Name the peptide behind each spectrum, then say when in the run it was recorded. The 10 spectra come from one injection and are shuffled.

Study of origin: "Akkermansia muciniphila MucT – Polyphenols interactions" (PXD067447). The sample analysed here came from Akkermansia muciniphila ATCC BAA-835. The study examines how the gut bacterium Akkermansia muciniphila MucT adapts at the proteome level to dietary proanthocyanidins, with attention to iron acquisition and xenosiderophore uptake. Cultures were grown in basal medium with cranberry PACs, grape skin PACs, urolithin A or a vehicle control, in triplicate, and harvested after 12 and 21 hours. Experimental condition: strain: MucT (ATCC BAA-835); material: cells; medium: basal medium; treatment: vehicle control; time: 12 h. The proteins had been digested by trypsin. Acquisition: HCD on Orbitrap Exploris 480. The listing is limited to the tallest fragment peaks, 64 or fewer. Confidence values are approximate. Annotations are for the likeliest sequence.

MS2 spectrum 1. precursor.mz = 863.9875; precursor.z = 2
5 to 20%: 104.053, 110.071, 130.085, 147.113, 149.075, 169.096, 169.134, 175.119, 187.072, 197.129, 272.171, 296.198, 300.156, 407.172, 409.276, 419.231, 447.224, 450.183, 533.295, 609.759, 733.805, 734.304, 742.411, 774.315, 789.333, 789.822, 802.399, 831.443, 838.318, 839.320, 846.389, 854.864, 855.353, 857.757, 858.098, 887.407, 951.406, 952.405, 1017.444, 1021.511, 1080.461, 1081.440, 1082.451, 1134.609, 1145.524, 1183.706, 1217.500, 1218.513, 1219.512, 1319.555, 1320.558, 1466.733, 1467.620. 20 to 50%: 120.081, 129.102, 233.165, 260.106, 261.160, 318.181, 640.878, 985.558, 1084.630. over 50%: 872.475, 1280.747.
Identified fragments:
m/z 147.113: y1 +K
m/z 533.295: y4 +KEE
m/z 872.475: y7 +PEI
m/z 985.558: y8 +L
m/z 1084.630: y9 +V
m/z 1183.706: y10 +V
m/z 1280.747: y11 +P
m/z 640.878: y11^2
m/z 261.160: b2 +FL
m/z 318.181: b3 +G
m/z 447.224: b4 +E
m/z 742.411: b7 +PVV
m/z 129.102: y1-18
m/z 130.085: y1-17
m/z 233.165: a2
m/z 419.231: a4
m/z 169.134: internal PV-28
m/z 187.072: internal GE
m/z 197.129: internal PV
m/z 296.198: internal PVV
m/z 300.156: internal LGE
m/z 120.081: Imm-F
Best candidate: FLGEPVVLPEIKEEK 99%
Elution time: 32.1 minutes

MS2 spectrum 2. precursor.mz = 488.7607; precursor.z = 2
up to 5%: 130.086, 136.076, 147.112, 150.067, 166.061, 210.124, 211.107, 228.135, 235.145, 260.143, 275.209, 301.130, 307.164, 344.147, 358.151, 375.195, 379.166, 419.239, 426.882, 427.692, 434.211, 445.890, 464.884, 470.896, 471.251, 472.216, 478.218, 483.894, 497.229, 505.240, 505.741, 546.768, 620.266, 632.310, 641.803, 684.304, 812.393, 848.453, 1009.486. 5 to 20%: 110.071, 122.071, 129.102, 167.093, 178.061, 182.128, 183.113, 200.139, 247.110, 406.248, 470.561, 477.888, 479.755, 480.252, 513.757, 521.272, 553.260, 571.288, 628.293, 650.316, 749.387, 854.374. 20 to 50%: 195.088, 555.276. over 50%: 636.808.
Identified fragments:
m/z 147.112: y1 +K
m/z 275.209: y2 +K
m/z 406.248: y3 +M
m/z 521.272: y4 +D
m/z 650.316: y5 +E
m/z 749.387: y6 +V
m/z 375.195: y6^2
m/z 848.453: y7 +V
m/z 228.135: b2 +QV
m/z 129.102: y1-18
m/z 130.086: y1-17
m/z 632.310: y5-18
m/z 210.124: b2-18
m/z 211.107: b2-17
m/z 553.260: b5-18
m/z 684.304: b6-18
m/z 812.393: b7-18
m/z 200.139: a2
m/z 479.755: p-18^2
m/z 344.147: internal VED
Best candidate: QVVEDMKK 99%
Elution time: 8.3 minutes

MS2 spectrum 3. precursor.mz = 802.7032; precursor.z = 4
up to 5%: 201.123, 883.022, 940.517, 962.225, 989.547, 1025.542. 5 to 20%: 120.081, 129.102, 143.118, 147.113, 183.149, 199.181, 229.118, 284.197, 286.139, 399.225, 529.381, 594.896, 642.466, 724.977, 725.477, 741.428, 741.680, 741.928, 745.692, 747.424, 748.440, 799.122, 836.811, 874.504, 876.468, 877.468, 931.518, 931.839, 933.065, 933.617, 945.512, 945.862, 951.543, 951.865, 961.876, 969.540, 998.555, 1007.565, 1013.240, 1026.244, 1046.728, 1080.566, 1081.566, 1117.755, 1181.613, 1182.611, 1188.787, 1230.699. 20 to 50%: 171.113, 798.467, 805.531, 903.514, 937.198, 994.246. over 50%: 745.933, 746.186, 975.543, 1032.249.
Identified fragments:
m/z 147.113: y1 +K
m/z 529.381: y4 +LRL
m/z 642.466: y5 +L
m/z 805.531: y6 +Y
m/z 933.617: y7 +K
m/z 1046.728: y8 +L
m/z 1117.755: y9 +A
m/z 1188.787: y10 +A
m/z 594.896: y10^2
m/z 724.977: y12^2 +FL
m/z 933.065: y16^2
m/z 998.555: y17^2 +M
m/z 798.467: y20^3 +QRL
m/z 836.811: y21^3 +D
m/z 874.504: y22^3 +L
m/z 903.514: y23^3 +S
m/z 937.198: y24^3 +T
m/z 975.543: y25^3 +D
m/z 1013.240: y26^3 +L
m/z 1032.249: y27^3 +G
m/z 171.113: b2 +LG
m/z 284.197: b3 +L
m/z 399.225: b4 +D
m/z 931.518: b25^3
m/z 129.102: y1-18
m/z 989.547: y17-18^2
m/z 1081.566: b10-18
m/z 143.118: a2
m/z 201.123: internal SL
m/z 229.118: internal LD
m/z 286.139: internal GLD
m/z 120.081: Imm-F
m/z 725.477: y12^2 isotope
Best candidate: LGLDTSLDQRLMTAEDFLAALKYLLRLK 99%
Likely interfering peptide: SDPLLEIKNLVTGFETESGLLK, 3+, precursor 801.77. Ions: y7 747.424, y8 876.468, y10 1080.566, y11 1181.613
Elution time: 56.3 minutes

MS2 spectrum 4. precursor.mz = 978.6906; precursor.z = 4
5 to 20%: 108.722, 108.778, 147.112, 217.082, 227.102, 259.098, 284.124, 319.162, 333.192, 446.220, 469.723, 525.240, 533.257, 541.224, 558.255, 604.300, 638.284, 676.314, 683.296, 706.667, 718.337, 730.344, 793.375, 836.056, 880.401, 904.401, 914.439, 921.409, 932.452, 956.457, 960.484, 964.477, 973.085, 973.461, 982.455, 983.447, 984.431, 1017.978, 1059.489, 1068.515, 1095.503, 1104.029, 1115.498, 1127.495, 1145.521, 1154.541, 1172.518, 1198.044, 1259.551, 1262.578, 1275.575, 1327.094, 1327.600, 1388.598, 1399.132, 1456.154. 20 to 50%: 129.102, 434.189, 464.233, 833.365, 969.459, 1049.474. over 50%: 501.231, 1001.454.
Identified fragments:
m/z 147.112: y1 +K
m/z 319.162: y3 +GD
m/z 434.189: y4 +D
m/z 533.257: y5 +V
m/z 604.300: y6 +A
m/z 718.337: y7 +N
m/z 833.365: y8 +D
m/z 904.401: y9 +A
m/z 1001.454: y10 +P
m/z 501.231: y10^2
m/z 1115.498: y11 +N
m/z 558.255: y11^2
m/z 1172.518: y12 +G
m/z 1259.551: y13 +S
m/z 1388.598: y14 +E
m/z 333.192: b3 +FGK
m/z 464.233: b4 +M
m/z 676.314: b6 +PD
m/z 921.409: b9 +GST
m/z 1049.474: b10 +Q
m/z 525.240: b10^2
m/z 1275.575: b12 +PE
m/z 638.284: b12^2
m/z 880.401: b17^2
m/z 982.455: b19^2 +GF
m/z 1017.978: b20^2 +A
m/z 1104.029: b22^2 +TA
m/z 1154.541: b23^2 +T
m/z 1198.044: b24^2 +S
m/z 1262.578: b25^2 +E
m/z 1327.094: b26^2 +E
m/z 1399.132: b28^2 +SG
m/z 1456.154: b29^2 +N
m/z 129.102: y1-18
m/z 983.447: y10-18
m/z 984.431: y10-17
m/z 446.220: b4-18
m/z 973.461: b19-18^2
m/z 1059.489: b21-18^2
m/z 1095.503: b22-17^2
m/z 217.082: internal SE
m/z 227.102: internal PE
m/z 284.124: internal EPG
m/z 1327.600: b26^2 isotope
Best candidate: FGKMPDGSTQPEPGKAMGFATATSEESGNPADNAVDGDK 99%
Elution time: 26.3 minutes

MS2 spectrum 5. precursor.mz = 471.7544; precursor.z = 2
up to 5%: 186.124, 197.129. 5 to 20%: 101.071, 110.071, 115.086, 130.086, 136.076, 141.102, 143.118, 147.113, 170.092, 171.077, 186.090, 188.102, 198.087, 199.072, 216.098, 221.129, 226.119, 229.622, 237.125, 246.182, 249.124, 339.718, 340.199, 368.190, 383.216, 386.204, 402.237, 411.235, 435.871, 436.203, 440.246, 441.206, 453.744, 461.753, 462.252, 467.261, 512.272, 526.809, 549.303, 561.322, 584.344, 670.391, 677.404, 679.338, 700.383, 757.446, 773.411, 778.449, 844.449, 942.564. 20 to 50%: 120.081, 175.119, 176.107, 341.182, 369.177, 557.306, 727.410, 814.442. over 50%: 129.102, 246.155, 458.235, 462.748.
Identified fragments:
m/z 175.119: y1 +R
m/z 246.155: y2 +A
m/z 458.235: y4 +PD
m/z 229.622: y4^2
m/z 557.306: y5 +V
m/z 670.391: y6 +L
m/z 727.410: y7 +G
m/z 814.442: y8 +S
m/z 216.098: b2 +QS
m/z 386.204: b4 +GL
m/z 441.206: y4-17
m/z 198.087: b2-18
m/z 199.072: b2-17
m/z 368.190: b4-18
m/z 369.177: b4-17
m/z 467.261: b5-18
m/z 679.338: b7-18
m/z 101.071: a1
m/z 188.102: a2
m/z 462.748: p-18^2
m/z 197.129: internal VP
Best candidate: QSGLVPDAR 99%
Likely interfering peptide: FTPQGKPVVTDVK, 3+, precursor 472.60. Ions: y1 147.113, y2 246.182, b2 249.124, y4 462.252, y5 561.322, y7 757.446, y9 942.564
Elution time: 15.0 minutes

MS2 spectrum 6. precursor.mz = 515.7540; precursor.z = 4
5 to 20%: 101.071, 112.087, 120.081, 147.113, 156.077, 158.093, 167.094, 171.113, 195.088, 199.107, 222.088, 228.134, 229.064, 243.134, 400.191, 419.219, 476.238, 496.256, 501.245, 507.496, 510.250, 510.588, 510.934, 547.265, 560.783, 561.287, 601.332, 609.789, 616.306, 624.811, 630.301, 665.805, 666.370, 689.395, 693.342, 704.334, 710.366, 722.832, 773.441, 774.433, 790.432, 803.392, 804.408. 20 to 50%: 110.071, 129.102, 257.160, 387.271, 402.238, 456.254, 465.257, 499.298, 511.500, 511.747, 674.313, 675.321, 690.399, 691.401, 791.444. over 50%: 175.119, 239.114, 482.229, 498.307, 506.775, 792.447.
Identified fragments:
m/z 175.119: y1 +R
m/z 496.256: y8^2
m/z 560.783: y9^2 +E
m/z 624.811: y10^2 +Q
m/z 693.342: y11^2 +H
m/z 400.191: b4
m/z 547.265: b5 +F
m/z 675.321: b6 +Q
m/z 665.805: b12^2
m/z 158.093: y1-17
m/z 616.306: y10-17^2
m/z 511.500: p-17^4
m/z 101.071: Imm-Q
m/z 110.071: Imm-H
m/z 112.087: Imm-R-17
m/z 120.081: Imm-F
m/z 511.747: p-17^4 isotope
m/z 561.287: y9^2 isotope
Best candidate: REGGFQHQEGGFRENRR 99%
Elution time: 8.5 minutes

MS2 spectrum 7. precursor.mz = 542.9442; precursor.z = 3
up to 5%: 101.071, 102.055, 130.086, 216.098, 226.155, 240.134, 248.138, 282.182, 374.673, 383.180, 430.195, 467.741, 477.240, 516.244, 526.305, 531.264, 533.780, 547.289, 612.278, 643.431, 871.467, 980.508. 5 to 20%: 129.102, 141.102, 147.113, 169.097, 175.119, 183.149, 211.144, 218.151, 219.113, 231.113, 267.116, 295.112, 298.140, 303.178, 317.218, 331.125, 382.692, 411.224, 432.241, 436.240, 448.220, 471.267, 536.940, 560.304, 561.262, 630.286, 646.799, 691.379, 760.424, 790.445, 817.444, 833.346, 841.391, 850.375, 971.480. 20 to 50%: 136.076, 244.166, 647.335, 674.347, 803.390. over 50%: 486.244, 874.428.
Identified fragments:
m/z 147.113: y1 +K
m/z 218.151: y2 +A
m/z 317.218: y3 +V
m/z 432.241: y4 +D
m/z 560.304: y5 +Q
m/z 647.335: y6 +S
m/z 760.424: y7 +L
m/z 817.444: y8 +G
m/z 980.508: y9 +Y
m/z 129.102: y1-18
m/z 130.086: y1-17
m/z 516.244: b4-17
m/z 630.286: b5-17
m/z 850.375: b7-17
m/z 646.799: b11-18^2
m/z 101.071: a1
m/z 248.138: a2
m/z 536.940: p-18^3
m/z 331.125: internal SQD
m/z 430.195: internal SQDV
m/z 448.220: internal NYGL
m/z 102.055: Imm-E
m/z 136.076: Imm-Y
Best candidate: QFEKNYGLSQDVAK 99%
Elution time: 18.6 minutes

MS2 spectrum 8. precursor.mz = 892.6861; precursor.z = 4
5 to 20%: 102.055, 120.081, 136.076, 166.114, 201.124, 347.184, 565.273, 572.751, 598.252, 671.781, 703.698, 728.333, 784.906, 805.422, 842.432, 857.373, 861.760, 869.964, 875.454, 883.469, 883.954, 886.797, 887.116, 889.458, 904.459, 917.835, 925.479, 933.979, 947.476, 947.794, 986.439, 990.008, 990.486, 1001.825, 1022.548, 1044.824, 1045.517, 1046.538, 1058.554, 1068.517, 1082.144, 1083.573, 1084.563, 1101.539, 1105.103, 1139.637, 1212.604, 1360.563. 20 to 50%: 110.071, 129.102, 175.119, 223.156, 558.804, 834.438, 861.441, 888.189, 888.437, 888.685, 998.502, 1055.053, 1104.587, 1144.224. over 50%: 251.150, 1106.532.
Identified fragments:
m/z 175.119: y1 +R
m/z 166.114: y2^2 +R
m/z 784.906: y12^2
m/z 834.438: y13^2 +V
m/z 869.964: y14^2 +A
m/z 933.979: y15^2 +Q
m/z 998.502: y16^2 +E
m/z 1055.053: y17^2 +I
m/z 703.698: y17^3
m/z 1104.587: y18^2 +V
m/z 1212.604: y20^2 +SE
m/z 842.432: y21^3 +T
m/z 861.441: y22^3 +G
m/z 904.459: y23^3 +E
m/z 947.476: y24^3 +E
m/z 1001.825: y25^3 +Y
m/z 1044.824: y26^3 +E
m/z 1068.517: y27^3 +A
m/z 1106.532: y28^3 +N
m/z 1144.224: y29^3 +L
m/z 251.150: b2 +HL
m/z 565.273: b5 +NAE
m/z 728.333: b6 +Y
m/z 857.373: b7 +E
m/z 986.439: b8 +E
m/z 572.751: b10^2 +GT
m/z 1360.563: b12 +SE
m/z 925.479: y15-17^2
m/z 990.008: y16-17^2
m/z 1046.538: y17-17^2
m/z 347.184: b3-18
m/z 671.781: b12-18^2
m/z 223.156: a2
m/z 888.189: p-18^4
m/z 888.437: p-17^4
m/z 102.055: Imm-E
m/z 110.071: Imm-H
m/z 120.081: Imm-F
m/z 136.076: Imm-Y
m/z 888.685: p-17^4 isotope
Best candidate: HLNAEYEEGTSEVIEQAVSQLREYFQGERR 99%
Elution time: 52.6 minutes

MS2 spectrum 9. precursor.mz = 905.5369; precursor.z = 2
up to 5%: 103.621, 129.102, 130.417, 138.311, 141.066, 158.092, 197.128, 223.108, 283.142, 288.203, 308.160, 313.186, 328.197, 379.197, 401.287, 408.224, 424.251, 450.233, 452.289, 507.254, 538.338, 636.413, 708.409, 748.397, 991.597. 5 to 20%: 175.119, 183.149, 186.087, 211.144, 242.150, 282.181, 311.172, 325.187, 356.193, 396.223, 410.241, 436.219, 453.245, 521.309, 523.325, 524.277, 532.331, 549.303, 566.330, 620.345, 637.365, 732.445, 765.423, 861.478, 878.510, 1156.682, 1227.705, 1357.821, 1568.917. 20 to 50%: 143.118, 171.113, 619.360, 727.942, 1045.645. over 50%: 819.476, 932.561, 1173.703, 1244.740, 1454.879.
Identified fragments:
m/z 175.119: y1 +R
m/z 288.203: y2 +L
m/z 401.287: y3 +L
m/z 532.331: y4 +M
m/z 619.360: y5 +S
m/z 732.445: y6 +L
m/z 819.476: y7 +S
m/z 932.561: y8 +L
m/z 1045.645: y9 +I
m/z 523.325: y9^2
m/z 1173.703: y10 +Q
m/z 1244.740: y11 +A
m/z 1357.821: y12 +I
m/z 1454.879: y13 +P
m/z 727.942: y13^2
m/z 1568.917: y14 +N
m/z 171.113: b2 +GI
m/z 242.150: b3 +A
m/z 356.193: b4 +N
m/z 453.245: b5 +P
m/z 566.330: b6 +I
m/z 637.365: b7 +A
m/z 765.423: b8 +Q
m/z 878.510: b9 +I
m/z 991.597: b10 +L
m/z 158.092: y1-17
m/z 1156.682: y10-17
m/z 1227.705: y11-17
m/z 436.219: b5-17
m/z 549.303: b6-17
m/z 620.345: b7-17
m/z 748.397: b8-17
m/z 861.478: b9-17
m/z 143.118: a2
m/z 328.197: a4
m/z 538.338: a6
m/z 183.149: internal PI-28
m/z 186.087: internal AN
m/z 211.144: internal PI
m/z 282.181: internal PIA
m/z 283.142: internal ANP
m/z 313.186: internal IAQ
m/z 325.187: internal NPI
m/z 396.223: internal IANP
m/z 410.241: internal PIAQ
m/z 636.413: internal PIAQIL
Best candidate: GIANPIAQILSLSMLLR 99%
Elution time: 57.2 minutes

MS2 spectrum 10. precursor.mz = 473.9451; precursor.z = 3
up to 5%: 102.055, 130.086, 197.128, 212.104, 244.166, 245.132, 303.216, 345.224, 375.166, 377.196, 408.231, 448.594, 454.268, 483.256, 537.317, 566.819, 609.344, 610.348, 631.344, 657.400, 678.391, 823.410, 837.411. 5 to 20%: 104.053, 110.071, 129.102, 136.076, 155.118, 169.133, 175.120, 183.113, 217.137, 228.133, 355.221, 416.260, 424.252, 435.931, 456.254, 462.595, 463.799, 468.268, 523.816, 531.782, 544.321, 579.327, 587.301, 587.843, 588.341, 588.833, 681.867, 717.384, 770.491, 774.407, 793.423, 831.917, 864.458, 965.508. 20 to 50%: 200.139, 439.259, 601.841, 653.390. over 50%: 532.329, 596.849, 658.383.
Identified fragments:
m/z 175.120: y1 +R
m/z 416.260: y3 +QL
m/z 544.321: y4 +Q
m/z 657.400: y5 +L
m/z 770.491: y6 +L
m/z 463.799: y7^2 +R
m/z 532.329: y8^2 +H
m/z 355.221: y8^3
m/z 596.849: y9^2 +E
m/z 653.390: y10^2 +L
m/z 435.931: y10^3
m/z 228.133: b2 +NL
m/z 566.819: b9^2
m/z 523.816: y8-17^2
m/z 587.843: y9-18^2
m/z 588.341: y9-17^2
m/z 200.139: a2
m/z 468.268: p-17^3
m/z 102.055: Imm-E
m/z 110.071: Imm-H
Best candidate: NLEHRLLQQLR 99%
Likely interfering peptide: LMNPTADVFEKR, 3+, precursor 474.25. Ions: b2 245.132, y2 303.216, y4 579.327, y5 678.391, y6 793.423, y7 864.458, y8 965.508
Elution time: 25.6 minutes